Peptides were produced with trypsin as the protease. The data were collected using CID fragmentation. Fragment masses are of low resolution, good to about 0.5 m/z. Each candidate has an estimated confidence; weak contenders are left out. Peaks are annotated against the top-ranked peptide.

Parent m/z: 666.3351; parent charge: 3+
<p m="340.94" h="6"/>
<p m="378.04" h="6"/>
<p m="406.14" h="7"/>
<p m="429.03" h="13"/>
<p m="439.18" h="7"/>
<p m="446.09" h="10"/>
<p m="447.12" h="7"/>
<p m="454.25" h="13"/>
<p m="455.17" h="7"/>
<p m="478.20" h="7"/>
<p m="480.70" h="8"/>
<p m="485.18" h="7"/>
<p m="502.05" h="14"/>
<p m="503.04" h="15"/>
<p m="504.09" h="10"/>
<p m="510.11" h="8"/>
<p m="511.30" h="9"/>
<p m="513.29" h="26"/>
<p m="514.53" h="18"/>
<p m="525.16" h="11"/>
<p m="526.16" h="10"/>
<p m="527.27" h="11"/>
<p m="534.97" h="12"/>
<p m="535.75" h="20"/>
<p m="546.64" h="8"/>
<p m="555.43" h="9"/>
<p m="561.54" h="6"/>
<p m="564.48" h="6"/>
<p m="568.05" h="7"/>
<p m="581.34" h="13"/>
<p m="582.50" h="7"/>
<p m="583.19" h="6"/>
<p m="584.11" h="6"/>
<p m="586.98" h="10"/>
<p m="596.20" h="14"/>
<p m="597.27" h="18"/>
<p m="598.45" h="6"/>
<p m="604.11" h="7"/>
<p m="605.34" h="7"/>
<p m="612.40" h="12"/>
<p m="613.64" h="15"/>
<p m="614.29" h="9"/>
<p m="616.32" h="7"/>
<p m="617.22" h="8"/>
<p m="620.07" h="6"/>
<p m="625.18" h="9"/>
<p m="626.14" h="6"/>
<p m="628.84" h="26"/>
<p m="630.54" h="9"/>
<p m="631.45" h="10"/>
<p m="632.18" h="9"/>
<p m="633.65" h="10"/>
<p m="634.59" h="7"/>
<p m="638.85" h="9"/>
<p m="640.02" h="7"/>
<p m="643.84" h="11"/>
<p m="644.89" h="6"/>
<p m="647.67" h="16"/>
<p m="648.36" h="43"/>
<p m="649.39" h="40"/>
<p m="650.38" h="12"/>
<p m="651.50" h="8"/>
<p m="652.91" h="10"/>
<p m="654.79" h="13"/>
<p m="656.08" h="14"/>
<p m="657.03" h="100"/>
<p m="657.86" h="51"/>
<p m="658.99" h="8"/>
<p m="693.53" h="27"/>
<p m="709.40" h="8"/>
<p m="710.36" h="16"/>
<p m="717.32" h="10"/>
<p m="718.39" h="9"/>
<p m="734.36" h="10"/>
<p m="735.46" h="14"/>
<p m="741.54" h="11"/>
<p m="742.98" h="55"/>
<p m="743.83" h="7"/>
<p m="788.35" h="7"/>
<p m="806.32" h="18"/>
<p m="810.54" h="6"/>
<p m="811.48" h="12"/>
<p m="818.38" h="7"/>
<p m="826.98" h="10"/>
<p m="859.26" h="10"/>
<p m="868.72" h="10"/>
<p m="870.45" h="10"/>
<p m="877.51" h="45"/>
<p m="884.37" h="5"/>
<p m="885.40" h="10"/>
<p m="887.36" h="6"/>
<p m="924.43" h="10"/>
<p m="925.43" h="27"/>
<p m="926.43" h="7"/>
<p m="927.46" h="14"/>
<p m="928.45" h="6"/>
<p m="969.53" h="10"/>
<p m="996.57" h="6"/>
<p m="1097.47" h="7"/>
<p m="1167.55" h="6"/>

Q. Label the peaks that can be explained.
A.
  513.29 y5+
  612.40 y6+ +V
  741.54 y7+ +E
  927.46 y9+ +GE
  583.19 b5+
  969.53 b9+
  535.75 b10++ +T
  628.84 b12++ +GE
  693.53 b13++ +E
  742.98 b14++ +V
  826.98 b16++ +PA
  877.51 b17++ +T
  870.45 y8+ or b8+
  928.45 y9+ isotope

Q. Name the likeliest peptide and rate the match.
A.
1. RLQGQDGDVTGEEVPATPK	0.99

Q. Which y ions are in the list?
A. y5, y6, y7 and y9.